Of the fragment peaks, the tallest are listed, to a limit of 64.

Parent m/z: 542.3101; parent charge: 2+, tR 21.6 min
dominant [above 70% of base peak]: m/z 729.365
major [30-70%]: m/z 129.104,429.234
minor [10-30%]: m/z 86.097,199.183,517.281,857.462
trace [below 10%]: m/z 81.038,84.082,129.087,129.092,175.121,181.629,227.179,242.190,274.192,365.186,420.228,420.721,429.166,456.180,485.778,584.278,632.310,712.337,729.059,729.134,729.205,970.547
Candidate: ILKPDNEVR
Estimated confidence: high, 99%
Mods: none | Elemental formula: C47H82N14O15 | Monoisotopic mass: 1082.6084 Da | Mass error: -2.5 ppm | Share of listed intensity explained: 75% | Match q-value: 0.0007 | Order taken from the database: N6-E7
Ion assignments: {"729.365": "y6", "429.234": "y7(2+)", "857.462": "y7", "199.183": "a2", "86.097": "imm(L/I)", "517.281": "y4", "84.082": "imm(K-NH3)", "242.190": "int. LK", "274.192": "y2", "365.186": "y6(2+)", "420.721": "y7-NH3(2+)", "227.179": "b2", "632.310": "y5", "175.121": "y1", "485.778": "y8(2+)", "970.547": "y8", "712.337": "y6-NH3", "456.180": "int. PDNE", "420.228": "y7-H2O(2+)"}

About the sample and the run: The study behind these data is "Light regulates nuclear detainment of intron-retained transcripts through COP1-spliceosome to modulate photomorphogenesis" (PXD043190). The sample was sourced from Arabidopsis thaliana. Sample conditions: genotype: DCS2 overexpression (YFP tag); treatment: immunoprecipitation bait DCS2 (YFP tag). Digestion: trypsin. Instrument: Orbitrap Fusion, HCD.